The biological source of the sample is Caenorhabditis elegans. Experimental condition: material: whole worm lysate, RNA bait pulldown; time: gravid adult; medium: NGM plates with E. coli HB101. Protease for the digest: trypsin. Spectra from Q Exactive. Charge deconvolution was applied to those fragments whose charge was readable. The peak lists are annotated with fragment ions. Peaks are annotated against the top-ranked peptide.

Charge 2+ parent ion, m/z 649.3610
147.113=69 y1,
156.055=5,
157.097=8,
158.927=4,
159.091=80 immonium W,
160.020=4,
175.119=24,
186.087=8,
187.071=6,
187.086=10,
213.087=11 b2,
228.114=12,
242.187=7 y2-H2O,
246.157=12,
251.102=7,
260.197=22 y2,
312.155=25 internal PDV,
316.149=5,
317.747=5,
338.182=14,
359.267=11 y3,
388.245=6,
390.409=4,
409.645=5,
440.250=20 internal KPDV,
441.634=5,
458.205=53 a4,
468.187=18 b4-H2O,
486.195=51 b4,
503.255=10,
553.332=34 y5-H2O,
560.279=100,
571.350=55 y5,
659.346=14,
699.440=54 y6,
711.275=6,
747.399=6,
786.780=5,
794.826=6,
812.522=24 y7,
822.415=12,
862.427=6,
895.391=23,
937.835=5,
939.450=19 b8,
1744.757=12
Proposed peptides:
- (-17.03)-QTSWIKPDVLK	almost certain, 99%
Theoretical neutral mass: 1296.7078 Da
Bonds covered: 7 of 10
Species: Caenorhabditis elegans
Measured neutral mass: 1296.707 Da